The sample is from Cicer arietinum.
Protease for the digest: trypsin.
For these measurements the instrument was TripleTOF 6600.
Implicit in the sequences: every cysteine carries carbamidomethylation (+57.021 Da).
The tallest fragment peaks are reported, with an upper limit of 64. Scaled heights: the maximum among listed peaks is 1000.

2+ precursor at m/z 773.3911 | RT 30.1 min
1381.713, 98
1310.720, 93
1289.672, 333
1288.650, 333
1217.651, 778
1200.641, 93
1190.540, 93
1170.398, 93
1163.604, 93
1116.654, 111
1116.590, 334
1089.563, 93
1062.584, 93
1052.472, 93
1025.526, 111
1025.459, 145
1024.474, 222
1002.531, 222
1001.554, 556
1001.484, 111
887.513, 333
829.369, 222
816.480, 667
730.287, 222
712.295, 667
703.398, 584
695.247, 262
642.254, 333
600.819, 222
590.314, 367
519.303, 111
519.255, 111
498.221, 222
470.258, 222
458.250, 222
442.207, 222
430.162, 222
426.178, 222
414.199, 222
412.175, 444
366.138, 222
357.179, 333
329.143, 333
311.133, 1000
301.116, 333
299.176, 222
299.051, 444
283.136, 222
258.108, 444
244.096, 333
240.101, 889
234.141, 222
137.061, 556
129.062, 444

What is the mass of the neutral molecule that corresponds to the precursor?
First m/z − 1.00728, then × 2: 1544.768 Da.

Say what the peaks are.
y2 (234.14); y5 (590.31); y6 (703.40); y7 (816.48); y8 (887.51); y9 (1001.55); y10 (1116.59); y11 (1217.65); y12 (1288.65); b2 (258.11); b3 (329.14); b7 (730.29); y4-NH3 (458.25); y11-NH3(2+) (600.82); b2-H2O (240.10); b3-H2O (311.13); b4-H2O (412.18); b7-H2O (712.30); internal DNAI (414.20); internal ILDQ (470.26)

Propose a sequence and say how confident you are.
EQATDNAILDQLSK
Match probability: 99%

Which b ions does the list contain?
b2, b3 and b7.

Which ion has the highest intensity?
m/z 311.133 is labelled b3-H2O, which refers to the first 3 residues (EQA), charge 1+ after loss of water.